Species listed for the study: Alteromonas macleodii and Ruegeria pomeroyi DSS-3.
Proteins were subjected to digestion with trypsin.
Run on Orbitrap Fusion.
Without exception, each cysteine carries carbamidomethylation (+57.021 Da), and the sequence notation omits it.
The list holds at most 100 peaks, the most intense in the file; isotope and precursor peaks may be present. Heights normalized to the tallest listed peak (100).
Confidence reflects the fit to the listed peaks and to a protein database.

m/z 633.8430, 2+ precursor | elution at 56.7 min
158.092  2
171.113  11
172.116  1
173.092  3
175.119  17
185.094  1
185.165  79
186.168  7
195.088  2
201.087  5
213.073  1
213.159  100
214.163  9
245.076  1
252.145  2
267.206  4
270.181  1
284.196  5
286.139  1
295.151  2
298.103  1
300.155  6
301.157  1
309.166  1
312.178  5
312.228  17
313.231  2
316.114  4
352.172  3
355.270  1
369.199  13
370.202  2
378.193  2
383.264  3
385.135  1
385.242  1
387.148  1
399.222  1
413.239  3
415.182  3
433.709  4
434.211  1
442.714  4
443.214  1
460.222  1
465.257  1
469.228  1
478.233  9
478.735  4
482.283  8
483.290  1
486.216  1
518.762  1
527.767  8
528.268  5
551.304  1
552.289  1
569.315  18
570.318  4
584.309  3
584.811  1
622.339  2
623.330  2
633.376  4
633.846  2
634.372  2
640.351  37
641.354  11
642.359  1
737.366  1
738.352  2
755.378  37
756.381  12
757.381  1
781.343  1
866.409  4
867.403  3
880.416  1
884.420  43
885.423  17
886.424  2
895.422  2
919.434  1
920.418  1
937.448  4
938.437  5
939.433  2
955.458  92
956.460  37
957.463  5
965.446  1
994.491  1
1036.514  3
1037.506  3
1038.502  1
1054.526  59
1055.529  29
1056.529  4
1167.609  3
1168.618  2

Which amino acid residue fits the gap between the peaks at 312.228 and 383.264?
Gap of 71.036 observed, consistent with residue mass 71.037 for alanine (A).

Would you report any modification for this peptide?
No modifications to list.

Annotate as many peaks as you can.
m/z 175.119: y1
m/z 312.178: y2
m/z 369.199: y3
m/z 482.283: y4
m/z 569.315: y5
m/z 640.351: y6
m/z 755.378: y7
m/z 378.193: y7²⁺
m/z 884.420: y8
m/z 442.714: y8²⁺
m/z 955.458: y9
m/z 478.233: y9²⁺
m/z 1054.526: y10
m/z 527.767: y10²⁺
m/z 1167.609: y11
m/z 584.309: y11²⁺
m/z 213.159: b2
m/z 312.228: b3
m/z 383.264: b4
m/z 158.092: y1-NH3
m/z 295.151: y2-NH3
m/z 352.172: y3-NH3
m/z 465.257: y4-NH3
m/z 551.304: y5-H2O
m/z 552.289: y5-NH3
m/z 622.339: y6-H2O
m/z 623.330: y6-NH3
m/z 737.366: y7-H2O
m/z 738.352: y7-NH3
m/z 866.409: y8-H2O
m/z 433.709: y8-H2O²⁺
m/z 937.448: y9-H2O
m/z 938.437: y9-NH3
m/z 469.228: y9-H2O²⁺
m/z 1036.514: y10-H2O
m/z 1037.506: y10-NH3
m/z 518.762: y10-H2O²⁺
m/z 185.165: a2
m/z 355.270: a4
m/z 633.846: p²⁺
m/z 171.113: internal-VA
m/z 173.092: internal-AE-CO
m/z 195.088: internal-GH
m/z 201.087: internal-AE
m/z 245.076: internal-ED
m/z 284.196: internal-LVA
m/z 298.103: internal-AED-H2O
m/z 300.155: internal-VAE
m/z 316.114: internal-AED
m/z 387.148: internal-AEDA
m/z 413.239: internal-LVAE
m/z 415.182: internal-VAED
m/z 172.116: internal-VA 13C
m/z 186.168: a2 13C
m/z 214.163: b2 13C
m/z 301.157: internal-VAE 13C
m/z 313.231: b3 13C
m/z 370.202: y3 13C
m/z 434.211: y8-H2O²⁺ 13C
m/z 443.214: y8²⁺ 13C
m/z 478.735: y9²⁺ 13C
m/z 483.290: y4 13C
m/z 528.268: y10²⁺ 13C
m/z 570.318: y5 13C
m/z 584.811: y11²⁺ 13C
m/z 641.354: y6 13C
m/z 642.359: y6 13C2
m/z 756.381: y7 13C
m/z 757.381: y7 13C2
m/z 885.423: y8 13C
m/z 886.424: y8 13C2
m/z 939.433: y9-NH3 13C
m/z 956.460: y9 13C
m/z 957.463: y9 13C2
m/z 1038.502: y10-NH3 13C
m/z 1055.529: y10 13C
m/z 1056.529: y10 13C2
m/z 1168.618: y11 13C

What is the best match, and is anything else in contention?
VLVAEDASLGHR (0.99)

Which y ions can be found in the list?
y1, y2, y3, y4, y5, y6, y7, y8, y9, y10 and y11.

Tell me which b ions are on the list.
b2, b3 and b4.